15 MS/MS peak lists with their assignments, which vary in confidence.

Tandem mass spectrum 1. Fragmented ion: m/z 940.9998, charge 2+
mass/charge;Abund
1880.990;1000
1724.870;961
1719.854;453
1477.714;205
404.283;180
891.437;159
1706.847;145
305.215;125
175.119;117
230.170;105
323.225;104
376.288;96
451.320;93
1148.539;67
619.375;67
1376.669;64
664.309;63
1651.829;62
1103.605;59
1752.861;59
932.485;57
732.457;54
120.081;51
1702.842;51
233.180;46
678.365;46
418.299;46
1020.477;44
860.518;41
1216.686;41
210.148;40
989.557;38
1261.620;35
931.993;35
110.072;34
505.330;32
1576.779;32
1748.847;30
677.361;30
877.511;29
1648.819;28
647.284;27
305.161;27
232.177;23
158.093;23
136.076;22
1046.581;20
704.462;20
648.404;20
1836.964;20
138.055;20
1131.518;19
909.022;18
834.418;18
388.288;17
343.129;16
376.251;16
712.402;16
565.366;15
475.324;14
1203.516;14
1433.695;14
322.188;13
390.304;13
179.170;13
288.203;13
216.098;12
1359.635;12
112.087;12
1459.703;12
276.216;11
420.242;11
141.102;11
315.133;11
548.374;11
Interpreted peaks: no assignments
Rank 1: no confident match

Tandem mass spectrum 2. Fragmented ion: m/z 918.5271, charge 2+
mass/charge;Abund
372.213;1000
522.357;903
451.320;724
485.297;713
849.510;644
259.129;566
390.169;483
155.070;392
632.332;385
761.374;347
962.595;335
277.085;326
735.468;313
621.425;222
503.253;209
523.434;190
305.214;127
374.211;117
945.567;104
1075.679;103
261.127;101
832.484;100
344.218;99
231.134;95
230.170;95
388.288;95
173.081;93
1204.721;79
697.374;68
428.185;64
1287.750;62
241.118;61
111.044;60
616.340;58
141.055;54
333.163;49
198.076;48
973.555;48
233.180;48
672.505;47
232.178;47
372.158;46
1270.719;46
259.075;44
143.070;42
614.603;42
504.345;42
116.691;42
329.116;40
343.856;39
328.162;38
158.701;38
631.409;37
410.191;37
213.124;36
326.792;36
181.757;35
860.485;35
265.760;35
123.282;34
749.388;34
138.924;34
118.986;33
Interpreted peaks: no assignments
Rank 1: unassigned

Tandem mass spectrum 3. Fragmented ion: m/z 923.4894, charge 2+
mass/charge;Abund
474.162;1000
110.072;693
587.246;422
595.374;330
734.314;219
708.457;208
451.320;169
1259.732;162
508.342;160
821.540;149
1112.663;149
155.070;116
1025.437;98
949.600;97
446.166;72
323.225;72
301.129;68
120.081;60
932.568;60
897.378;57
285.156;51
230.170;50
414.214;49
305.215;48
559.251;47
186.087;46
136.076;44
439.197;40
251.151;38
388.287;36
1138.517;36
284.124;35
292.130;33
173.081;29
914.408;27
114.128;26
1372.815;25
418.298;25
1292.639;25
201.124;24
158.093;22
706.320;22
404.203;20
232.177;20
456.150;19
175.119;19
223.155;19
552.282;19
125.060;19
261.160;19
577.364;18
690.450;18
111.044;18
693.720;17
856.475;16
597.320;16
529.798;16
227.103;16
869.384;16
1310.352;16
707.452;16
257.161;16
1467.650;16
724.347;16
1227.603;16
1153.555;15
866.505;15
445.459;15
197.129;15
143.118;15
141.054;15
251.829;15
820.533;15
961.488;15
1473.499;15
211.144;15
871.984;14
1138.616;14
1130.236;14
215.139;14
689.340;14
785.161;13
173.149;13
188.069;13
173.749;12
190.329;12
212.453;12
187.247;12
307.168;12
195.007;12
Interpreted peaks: no assignments
Rank 1: unidentified

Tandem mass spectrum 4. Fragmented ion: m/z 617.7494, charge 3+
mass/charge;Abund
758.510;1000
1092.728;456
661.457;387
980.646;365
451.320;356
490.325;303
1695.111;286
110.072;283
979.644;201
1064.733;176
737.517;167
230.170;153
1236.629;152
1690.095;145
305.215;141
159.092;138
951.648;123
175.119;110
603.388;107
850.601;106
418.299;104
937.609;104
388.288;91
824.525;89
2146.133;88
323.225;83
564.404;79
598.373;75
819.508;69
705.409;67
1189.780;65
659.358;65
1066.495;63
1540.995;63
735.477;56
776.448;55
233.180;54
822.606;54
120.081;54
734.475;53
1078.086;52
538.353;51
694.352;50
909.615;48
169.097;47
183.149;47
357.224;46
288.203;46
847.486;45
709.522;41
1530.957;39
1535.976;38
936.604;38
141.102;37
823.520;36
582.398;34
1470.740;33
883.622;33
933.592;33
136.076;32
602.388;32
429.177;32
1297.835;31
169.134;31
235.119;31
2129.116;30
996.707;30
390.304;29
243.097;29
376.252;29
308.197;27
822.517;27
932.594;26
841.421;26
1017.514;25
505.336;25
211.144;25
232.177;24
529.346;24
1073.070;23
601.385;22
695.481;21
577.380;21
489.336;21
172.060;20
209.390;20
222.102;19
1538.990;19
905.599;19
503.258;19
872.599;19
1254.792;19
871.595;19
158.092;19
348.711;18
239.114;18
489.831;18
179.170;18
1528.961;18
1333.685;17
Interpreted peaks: no assignments
Rank 1: unassigned

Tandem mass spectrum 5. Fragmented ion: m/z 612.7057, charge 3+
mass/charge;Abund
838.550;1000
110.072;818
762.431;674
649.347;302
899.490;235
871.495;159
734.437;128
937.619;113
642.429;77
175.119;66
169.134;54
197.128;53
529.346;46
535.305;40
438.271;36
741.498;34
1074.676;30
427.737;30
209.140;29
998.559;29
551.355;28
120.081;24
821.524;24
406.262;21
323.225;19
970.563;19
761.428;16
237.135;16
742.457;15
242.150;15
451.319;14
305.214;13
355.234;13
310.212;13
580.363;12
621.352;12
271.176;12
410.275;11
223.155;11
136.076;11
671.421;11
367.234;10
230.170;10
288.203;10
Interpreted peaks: no assignments
Rank 1: no confident match

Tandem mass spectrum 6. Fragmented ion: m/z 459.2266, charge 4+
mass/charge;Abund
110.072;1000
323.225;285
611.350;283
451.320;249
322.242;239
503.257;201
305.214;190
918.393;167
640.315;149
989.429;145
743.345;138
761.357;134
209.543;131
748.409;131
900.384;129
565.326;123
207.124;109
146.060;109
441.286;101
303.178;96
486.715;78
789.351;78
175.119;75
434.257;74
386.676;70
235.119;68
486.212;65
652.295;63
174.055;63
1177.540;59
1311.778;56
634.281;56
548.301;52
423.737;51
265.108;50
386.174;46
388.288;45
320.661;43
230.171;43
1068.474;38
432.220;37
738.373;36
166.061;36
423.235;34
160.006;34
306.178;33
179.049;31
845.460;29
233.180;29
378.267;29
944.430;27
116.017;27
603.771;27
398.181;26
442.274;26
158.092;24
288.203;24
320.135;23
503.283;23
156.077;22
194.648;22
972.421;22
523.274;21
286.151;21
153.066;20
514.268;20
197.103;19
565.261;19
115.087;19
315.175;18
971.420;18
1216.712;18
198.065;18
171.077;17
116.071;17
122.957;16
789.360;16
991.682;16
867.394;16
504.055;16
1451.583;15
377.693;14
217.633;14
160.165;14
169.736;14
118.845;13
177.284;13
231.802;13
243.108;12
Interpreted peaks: no assignments
Rank 1: no reliable match

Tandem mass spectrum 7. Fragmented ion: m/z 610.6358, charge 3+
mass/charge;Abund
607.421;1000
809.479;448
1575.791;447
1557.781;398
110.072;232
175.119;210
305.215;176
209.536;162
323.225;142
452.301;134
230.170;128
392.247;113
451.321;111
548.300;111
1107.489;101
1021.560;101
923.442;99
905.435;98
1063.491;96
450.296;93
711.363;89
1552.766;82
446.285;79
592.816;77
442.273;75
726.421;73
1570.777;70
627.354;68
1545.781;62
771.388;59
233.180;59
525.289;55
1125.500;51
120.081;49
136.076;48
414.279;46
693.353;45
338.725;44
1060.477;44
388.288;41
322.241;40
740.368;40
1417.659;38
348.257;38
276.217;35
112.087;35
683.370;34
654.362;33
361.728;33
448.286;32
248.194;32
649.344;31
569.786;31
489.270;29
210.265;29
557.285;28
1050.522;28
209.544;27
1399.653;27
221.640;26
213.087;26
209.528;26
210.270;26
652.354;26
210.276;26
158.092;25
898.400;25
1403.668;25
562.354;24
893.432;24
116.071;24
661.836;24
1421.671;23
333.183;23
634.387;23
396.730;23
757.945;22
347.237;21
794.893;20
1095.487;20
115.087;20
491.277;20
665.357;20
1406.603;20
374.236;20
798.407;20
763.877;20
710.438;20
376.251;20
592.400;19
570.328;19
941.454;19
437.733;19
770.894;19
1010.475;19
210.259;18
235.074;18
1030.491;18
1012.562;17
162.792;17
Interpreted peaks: no assignments
Rank 1: no reliable match

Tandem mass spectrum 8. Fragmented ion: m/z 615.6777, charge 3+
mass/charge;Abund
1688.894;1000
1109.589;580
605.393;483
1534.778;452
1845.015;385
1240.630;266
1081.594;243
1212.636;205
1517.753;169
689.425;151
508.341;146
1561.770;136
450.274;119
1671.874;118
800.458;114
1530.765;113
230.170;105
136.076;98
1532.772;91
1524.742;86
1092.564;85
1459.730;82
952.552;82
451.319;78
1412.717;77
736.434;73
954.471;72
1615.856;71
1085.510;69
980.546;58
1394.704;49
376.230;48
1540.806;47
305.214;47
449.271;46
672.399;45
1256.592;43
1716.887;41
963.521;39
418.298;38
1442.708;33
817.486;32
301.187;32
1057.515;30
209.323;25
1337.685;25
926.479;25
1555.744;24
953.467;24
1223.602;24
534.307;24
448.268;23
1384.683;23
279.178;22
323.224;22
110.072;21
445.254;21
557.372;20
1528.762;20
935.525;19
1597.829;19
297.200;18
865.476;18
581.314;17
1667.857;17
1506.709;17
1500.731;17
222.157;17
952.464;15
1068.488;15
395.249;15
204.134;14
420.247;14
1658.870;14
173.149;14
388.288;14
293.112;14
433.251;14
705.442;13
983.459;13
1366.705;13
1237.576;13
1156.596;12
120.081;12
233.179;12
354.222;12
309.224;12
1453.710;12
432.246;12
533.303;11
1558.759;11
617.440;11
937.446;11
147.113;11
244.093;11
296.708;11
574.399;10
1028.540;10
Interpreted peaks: [(451.319, "y1+"), (508.341, "y2+"), (605.393, "y3+"), (736.434, "y4+"), (865.476, "y5+"), (1028.540, "y6+"), (1156.596, "y7+"), (418.298, "b1+"), (574.399, "b2+"), (689.425, "b3+"), (817.486, "b4+"), (980.546, "b5+"), (1109.589, "b6+"), (1240.630, "b7+"), (1337.685, "b8+"), (1394.704, "b9+"), (557.372, "b2-NH3+"), (672.399, "b3-NH3+"), (800.458, "b4-NH3+"), (963.521, "b5-NH3+"), (1092.564, "b6-NH3+"), (1223.602, "b7-NH3+"), (952.552, "a5+"), (1081.594, "a6+"), (1212.636, "a7+"), (1366.705, "a9+"), (1845.015, "p+"), (136.076, "imm(Y)"), (305.214, "tag ion")]
Rank 1: [TMTpro]-LRDQYEMPGK[TMTpro]
Probability correct: 0.99
Modified residues: a TMTpro tag on the N-terminus and a TMTpro tag on K10
Calculated monoisotopic mass: 1844.0111 Da

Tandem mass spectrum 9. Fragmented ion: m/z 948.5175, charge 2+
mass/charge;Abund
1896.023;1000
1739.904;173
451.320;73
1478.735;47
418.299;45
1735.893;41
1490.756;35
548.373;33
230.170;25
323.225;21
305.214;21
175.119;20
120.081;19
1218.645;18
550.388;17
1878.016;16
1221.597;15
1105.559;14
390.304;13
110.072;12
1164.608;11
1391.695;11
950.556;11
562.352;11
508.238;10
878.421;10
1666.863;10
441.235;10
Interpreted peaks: [(175.119, "y1+"), (508.238, "y4+"), (878.421, "y7+"), (1221.597, "y10+"), (1391.695, "y12+"), (1478.735, "y13+"), (418.299, "b1+"), (562.352, "b3+"), (390.304, "a1+"), (1896.023, "p+"), (305.214, "tag ion")]
Rank 1: [TMTpro]-ISGLTLEQLEAMMR
Probability correct: 0.90
Modified residues: a TMTpro tag on the N-terminus
Calculated monoisotopic mass: 1895.0181 Da

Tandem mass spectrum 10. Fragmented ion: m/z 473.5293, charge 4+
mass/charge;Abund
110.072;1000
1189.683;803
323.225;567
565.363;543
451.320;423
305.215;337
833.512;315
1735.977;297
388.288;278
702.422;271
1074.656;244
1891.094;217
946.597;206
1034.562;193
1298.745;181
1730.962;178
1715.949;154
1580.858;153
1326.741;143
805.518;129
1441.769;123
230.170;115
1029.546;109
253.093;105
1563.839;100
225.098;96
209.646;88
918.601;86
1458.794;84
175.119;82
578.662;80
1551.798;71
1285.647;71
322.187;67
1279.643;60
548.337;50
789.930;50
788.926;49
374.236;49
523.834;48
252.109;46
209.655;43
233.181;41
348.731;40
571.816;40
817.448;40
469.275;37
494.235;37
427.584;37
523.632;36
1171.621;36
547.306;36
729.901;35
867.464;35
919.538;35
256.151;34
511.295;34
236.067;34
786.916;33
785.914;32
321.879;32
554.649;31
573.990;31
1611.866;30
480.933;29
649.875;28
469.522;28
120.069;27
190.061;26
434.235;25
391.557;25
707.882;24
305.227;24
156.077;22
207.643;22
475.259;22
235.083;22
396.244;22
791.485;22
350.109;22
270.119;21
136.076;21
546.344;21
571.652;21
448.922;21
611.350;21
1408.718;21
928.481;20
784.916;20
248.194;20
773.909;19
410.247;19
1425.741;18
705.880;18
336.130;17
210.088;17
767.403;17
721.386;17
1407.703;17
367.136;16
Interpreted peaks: no assignments
Rank 1: none found

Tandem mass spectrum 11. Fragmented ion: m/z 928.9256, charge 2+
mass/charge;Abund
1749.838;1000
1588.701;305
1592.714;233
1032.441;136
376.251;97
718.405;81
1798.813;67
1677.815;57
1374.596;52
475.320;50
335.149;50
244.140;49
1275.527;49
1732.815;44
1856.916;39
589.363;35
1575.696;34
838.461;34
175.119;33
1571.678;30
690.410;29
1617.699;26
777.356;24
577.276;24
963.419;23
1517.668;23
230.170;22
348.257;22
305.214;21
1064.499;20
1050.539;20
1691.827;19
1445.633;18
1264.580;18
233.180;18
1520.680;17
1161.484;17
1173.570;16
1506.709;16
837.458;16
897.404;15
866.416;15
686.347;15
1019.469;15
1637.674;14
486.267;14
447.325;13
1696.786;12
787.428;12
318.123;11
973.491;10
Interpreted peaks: [(175.119, "y1+"), (335.149, "y2+"), (376.251, "b1+"), (1050.539, "b7+"), (318.123, "y2-NH3+"), (348.257, "a1+"), (305.214, "tag ion")]
Rank 1: [TMTpro]-AENGTC[Carbamidomethyl]IDIDEC[Carbamidomethyl]R
Probability correct: 0.55

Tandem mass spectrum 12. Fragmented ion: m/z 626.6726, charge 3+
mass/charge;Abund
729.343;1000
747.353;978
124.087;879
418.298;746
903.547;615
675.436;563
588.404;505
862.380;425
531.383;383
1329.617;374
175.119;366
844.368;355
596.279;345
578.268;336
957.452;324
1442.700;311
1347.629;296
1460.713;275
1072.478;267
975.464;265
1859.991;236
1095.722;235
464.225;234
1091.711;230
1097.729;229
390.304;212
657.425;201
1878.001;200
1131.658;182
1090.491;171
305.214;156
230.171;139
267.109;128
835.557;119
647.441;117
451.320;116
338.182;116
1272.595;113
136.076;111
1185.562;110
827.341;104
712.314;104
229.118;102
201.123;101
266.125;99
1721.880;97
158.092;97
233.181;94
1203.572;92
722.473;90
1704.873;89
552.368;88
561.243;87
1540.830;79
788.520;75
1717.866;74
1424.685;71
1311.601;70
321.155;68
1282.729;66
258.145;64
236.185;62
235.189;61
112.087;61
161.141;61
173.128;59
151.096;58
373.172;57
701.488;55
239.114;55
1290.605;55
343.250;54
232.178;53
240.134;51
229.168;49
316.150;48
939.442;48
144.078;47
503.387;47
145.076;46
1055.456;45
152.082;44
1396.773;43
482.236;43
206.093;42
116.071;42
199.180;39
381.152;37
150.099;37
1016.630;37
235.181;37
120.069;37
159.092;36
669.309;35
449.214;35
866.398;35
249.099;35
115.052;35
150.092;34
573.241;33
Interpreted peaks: no assignments
Rank 1: unknown

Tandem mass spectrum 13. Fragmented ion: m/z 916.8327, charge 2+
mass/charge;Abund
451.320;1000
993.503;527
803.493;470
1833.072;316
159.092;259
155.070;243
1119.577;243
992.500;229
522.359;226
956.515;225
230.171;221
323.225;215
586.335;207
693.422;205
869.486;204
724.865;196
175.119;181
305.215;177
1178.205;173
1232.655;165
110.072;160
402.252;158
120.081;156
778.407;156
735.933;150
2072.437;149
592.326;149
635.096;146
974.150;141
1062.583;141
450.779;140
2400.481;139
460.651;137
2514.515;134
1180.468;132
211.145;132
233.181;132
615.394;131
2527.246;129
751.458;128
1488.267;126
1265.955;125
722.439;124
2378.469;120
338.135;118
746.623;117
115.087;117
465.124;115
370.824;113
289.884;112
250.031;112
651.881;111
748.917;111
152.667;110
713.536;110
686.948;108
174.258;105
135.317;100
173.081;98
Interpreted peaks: no assignments
Rank 1: no confident match

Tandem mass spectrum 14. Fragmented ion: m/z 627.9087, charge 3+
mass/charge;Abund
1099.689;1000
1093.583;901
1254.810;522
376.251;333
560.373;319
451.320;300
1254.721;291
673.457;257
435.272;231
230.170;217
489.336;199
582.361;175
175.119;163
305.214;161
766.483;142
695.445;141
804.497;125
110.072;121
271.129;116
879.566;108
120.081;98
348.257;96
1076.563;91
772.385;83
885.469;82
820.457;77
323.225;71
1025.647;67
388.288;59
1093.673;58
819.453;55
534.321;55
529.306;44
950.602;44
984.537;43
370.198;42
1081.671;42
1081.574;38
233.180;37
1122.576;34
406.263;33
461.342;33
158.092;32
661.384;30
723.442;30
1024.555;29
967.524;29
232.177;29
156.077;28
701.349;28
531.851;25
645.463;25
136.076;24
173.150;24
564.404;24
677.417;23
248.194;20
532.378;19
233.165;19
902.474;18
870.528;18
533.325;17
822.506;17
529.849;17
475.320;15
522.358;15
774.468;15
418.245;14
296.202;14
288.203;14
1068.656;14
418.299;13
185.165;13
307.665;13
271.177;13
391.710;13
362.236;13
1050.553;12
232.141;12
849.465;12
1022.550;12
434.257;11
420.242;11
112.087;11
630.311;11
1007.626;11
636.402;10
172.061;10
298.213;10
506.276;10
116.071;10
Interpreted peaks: no assignments
Rank 1: not identified

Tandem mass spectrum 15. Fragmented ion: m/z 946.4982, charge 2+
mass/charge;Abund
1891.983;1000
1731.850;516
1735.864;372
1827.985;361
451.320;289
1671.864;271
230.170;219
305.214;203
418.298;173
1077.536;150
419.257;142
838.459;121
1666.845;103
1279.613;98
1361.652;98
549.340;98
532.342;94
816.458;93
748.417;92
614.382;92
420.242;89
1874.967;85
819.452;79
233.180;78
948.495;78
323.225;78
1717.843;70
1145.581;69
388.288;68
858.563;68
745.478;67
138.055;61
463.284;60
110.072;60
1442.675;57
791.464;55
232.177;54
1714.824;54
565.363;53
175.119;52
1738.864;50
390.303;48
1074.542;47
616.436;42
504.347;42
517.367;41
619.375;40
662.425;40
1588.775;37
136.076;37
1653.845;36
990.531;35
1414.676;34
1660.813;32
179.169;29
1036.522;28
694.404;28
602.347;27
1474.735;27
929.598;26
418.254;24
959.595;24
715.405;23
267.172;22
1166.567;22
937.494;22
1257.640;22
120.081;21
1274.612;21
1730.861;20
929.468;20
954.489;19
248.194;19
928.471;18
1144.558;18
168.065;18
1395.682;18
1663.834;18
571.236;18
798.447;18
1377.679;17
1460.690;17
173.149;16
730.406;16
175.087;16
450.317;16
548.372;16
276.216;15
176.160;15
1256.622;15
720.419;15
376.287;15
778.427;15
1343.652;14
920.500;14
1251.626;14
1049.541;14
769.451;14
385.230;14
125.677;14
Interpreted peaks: no assignments
Rank 1: no reliable match

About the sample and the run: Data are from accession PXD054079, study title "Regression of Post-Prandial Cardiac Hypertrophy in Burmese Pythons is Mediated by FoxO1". Biological source: Python bivittatus. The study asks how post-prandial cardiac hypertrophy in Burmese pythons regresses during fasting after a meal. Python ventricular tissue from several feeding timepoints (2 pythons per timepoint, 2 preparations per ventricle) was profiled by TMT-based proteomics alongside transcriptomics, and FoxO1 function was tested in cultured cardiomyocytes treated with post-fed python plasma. Enzymatic digestion was performed using trypsin. These spectra were measured on Q Exactive HF-X. Where isotope peaks gave a fragment's charge, it was converted to its singly charged m/z.